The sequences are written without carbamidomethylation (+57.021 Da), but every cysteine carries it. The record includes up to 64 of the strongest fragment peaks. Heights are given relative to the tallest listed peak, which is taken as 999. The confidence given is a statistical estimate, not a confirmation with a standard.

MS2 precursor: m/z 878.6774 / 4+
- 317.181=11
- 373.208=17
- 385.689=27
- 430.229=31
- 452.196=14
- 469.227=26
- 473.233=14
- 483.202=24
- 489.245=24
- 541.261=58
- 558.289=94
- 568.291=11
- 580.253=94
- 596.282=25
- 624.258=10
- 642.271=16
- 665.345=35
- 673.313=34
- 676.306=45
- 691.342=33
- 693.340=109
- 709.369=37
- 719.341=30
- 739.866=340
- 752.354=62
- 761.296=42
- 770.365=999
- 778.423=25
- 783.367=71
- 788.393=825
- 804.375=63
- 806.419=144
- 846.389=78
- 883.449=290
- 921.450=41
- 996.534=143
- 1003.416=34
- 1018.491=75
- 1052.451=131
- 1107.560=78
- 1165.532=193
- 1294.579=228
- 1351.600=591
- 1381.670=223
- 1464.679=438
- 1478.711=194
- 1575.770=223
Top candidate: KYPWTCTDIEGITSGVQPPPCQLLPDQGPEK
Estimated probability: 0.99
Modifications: only the fixed ones
Chemical formula: C155H239N39O50S2
Calculated monoisotopic mass: 3510.6799 Da
Intensity explained: 88%
Bond coverage: 16 of 30
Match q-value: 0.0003
Order not fixed by the main ion series: K1-D8, S14-Q17, P20-Q22, P29-K31
Interpreted peaks:
- 317.181=11 none
- 373.208=17 y3
- 385.689=27 y7²⁺
- 430.229=31 y4
- 452.196=14 internal PPPC
- 469.227=26 none
- 473.233=14 none
- 483.202=24 internal PPCQ
- 489.245=24 none
- 541.261=58 y5-NH3
- 558.289=94 y5
- 568.291=11 none
- 580.253=94 internal PPPCQ
- 596.282=25 internal PPCQL
- 624.258=10 internal PDQGPE
- 642.271=16 none
- 665.345=35 none
- 673.313=34 y6
- 676.306=45 b11²⁺
- 691.342=33 y12²⁺
- 693.340=109 internal PPPCQL
- 709.369=37 internal PPCQLL
- 719.341=30 none
- 739.866=340 y13²⁺
- 752.354=62 y7-H2O
- 761.296=42 none
- 770.365=999 y7
- 778.423=25 none
- 783.367=71 b13²⁺
- 788.393=825 y14²⁺
- 804.375=63 none
- 806.419=144 none
- 846.389=78 b15-H2O²⁺
- 883.449=290 y8
- 921.450=41 none
- 996.534=143 y9
- 1003.416=34 none
- 1018.491=75 none
- 1052.451=131 b8
- 1107.560=78 y10-NH3
- 1165.532=193 b9
- 1294.579=228 b10
- 1351.600=591 b11
- 1381.670=223 y12
- 1464.679=438 b12
- 1478.711=194 none
- 1575.770=223 y14

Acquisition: Cleavage enzyme: trypsin. Spectrometer: Q Exactive.